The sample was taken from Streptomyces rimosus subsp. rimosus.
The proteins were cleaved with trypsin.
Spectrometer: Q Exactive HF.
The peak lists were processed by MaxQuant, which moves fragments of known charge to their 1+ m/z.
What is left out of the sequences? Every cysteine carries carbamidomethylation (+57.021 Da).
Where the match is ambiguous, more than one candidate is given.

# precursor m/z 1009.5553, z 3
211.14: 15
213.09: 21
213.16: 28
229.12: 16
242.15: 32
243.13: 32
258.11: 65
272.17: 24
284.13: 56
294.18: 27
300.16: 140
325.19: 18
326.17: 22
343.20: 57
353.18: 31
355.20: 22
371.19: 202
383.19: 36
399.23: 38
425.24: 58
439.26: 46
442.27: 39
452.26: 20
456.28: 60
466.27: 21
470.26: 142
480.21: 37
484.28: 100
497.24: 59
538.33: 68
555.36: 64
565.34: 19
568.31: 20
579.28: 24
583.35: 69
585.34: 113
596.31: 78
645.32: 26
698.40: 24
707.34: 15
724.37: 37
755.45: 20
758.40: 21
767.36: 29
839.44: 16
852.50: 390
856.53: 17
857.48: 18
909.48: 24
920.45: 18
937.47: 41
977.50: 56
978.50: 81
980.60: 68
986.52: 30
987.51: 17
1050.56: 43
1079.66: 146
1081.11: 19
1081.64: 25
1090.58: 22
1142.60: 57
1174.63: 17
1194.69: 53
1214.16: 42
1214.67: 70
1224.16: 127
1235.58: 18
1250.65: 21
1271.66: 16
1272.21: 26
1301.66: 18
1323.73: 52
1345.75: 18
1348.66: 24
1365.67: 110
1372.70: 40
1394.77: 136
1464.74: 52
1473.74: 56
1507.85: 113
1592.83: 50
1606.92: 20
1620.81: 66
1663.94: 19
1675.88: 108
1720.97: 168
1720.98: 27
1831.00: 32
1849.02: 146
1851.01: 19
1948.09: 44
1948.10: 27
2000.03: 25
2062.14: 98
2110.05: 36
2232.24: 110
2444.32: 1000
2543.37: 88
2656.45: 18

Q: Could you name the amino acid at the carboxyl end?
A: Arginine [R].

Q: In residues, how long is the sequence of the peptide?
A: 30 amino acid residues.

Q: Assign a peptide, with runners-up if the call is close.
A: LAGELVPDAVNVQGGVIAEDVKPGLPLAER (99%)

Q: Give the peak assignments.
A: 2444.32 [y24] | 852.50 [y8] | 371.19 [b4] | 1720.97 [y17] | 1079.66 [y10] | 1849.02 [y18] | 300.16 [int(GEL)] | 1394.77 [y13] | 1507.85 [y14] | 585.34 [y5] | 2232.24 [y22] | 484.28 [b5] | 2062.14 [y20] | 596.31 [int(PDAVNV)] | 583.35 [b6] | 980.60 [y9] | 258.11 [int(AGE)] | 555.36 [a6] | 456.28 [a5] | 497.24 [int(PDAVN)] | 425.24 [int(LVPD)] | 343.20 [a4] | 284.13 [int(PDA)] | 1194.69 [y11] | 1323.73 [y12] | 439.26 [int(ELVP)] | 1948.09 [y19] | 1214.16 [y24-NH3 2+] | 399.23 [int(GELV)] | 383.19 [int(VPDA)] | 242.15 [b3] | 243.13 [int(EL)] | 1831.00 [y18-H2O] | 353.18 [b4-H2O] | 213.16 [int(LV)] | 213.09 [int(PD)] | 466.27 [b5-H2O] | 568.31 [y5-NH3] | 1606.92 [y15] | 755.45 [y7] | 1663.94 [y16] | 1081.11 [y21 2+] | 565.34 [b6-H2O] | 211.14 [int(LP)]

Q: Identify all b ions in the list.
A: b3, b4, b5 and b6.

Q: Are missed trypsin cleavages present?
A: Missed cleavages: none.